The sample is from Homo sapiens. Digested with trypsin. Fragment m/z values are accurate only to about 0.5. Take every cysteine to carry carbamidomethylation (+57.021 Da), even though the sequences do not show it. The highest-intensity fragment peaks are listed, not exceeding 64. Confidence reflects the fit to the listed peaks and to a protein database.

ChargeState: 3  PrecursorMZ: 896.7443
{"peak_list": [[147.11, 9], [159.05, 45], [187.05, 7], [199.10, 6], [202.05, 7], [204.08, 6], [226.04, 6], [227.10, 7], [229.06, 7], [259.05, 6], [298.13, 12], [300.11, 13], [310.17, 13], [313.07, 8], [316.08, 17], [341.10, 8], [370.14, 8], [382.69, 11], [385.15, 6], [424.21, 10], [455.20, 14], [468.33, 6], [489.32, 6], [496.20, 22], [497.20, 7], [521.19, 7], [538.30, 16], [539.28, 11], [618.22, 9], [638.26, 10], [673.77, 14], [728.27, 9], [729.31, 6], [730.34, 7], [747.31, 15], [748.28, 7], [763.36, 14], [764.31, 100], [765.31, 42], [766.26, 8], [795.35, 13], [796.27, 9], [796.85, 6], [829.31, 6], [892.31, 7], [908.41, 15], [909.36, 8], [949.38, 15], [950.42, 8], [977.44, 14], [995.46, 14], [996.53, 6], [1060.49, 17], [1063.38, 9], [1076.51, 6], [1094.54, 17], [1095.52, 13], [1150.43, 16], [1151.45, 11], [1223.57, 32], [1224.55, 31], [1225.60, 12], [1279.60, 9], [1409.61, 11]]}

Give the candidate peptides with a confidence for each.
KGFYPSDISVEWESNGQPENNYK
Est. probability: 0.99

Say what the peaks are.
147.11 is y1+; 159.05 is immonium W; 310.17 is y2+; 316.08 is b3-NH3+; 341.10 is b6++; 382.69 is y6++; 424.21 is y3+; 455.20 is b8++; 468.33 is a4+; 496.20 is b4+; 497.20 is b4+ isotope; 521.19 is y4-NH3+; 538.30 is y4+; 747.31 is y6-NH3+; 748.28 is y6-NH3+ isotope; 764.31 is y6+; 765.31 is y6+ isotope; 795.35 is b7+; 892.31 is y7+; 908.41 is b8+; 909.36 is b8+ isotope; 949.38 is y8+; 950.42 is y8+ isotope; 977.44 is b9-H2O+; 995.46 is b9+; 996.53 is b9+ isotope; 1063.38 is y9+; 1094.54 is b10+; 1095.52 is b10+ isotope; 1150.43 is y10+; 1151.45 is y10+ isotope; 1223.57 is b11+; 1224.55 is b11+ isotope; 1279.60 is y11+; 1409.61 is b12+

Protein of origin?
Immunoglobulin heavy constant gamma 2 (IGHG2, P01859), residues 249 to 271.

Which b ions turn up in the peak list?
b4, b6, b7, b8, b9, b10, b11 and b12.

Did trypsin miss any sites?
The sequence shows 1: after K1.